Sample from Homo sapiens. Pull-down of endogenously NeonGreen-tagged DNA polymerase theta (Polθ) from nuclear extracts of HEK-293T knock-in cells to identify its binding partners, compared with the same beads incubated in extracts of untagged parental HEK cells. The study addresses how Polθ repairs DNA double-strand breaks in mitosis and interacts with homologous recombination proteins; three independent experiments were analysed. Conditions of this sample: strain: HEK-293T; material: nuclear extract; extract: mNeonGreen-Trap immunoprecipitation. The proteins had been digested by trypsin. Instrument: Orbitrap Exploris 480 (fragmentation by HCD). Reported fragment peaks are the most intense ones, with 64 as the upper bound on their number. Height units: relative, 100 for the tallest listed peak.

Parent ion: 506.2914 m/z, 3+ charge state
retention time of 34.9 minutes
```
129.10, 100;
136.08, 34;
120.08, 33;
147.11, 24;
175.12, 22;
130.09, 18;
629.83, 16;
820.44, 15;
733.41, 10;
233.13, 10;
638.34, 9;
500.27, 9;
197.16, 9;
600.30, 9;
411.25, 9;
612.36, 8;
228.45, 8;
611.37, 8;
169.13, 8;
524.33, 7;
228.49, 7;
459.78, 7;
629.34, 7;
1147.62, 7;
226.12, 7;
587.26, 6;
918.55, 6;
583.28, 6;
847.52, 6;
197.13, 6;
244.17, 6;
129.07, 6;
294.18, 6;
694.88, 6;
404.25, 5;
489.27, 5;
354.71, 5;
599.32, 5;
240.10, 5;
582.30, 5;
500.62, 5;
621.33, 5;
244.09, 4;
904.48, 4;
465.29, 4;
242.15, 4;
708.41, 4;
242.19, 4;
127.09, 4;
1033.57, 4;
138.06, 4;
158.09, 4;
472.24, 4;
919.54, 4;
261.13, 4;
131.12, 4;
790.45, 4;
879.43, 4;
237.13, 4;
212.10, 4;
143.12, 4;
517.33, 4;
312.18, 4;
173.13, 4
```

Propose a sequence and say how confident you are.
KIQNDAGVRIQFK
How sure: 0.99

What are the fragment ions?
120.08 imm(F), 129.10 y1-H2O, 130.09 y1-NH3, 147.11 y1, 242.19 b2, 244.09 internal DAG, 294.18 y2, 459.78 y8^2+, 500.62 prec-NH3^3+, 582.30 b5-NH3, 599.32 b5, 612.36 b11^2+, 629.34 y11-H2O^2+, 629.83 y11-NH3^2+, 638.34 y11^2+, 694.88 y12^2+, 847.52 y7, 918.55 y8, 1033.57 y9, 1147.62 y10
Apparently also in the isolation window: DKLDQVSSEIKEK, 3+, precursor 506.94. Ions: 404.25 y3, 472.24 b4, 517.33 y4, 600.30 b5, 733.41 y6, 820.44 y7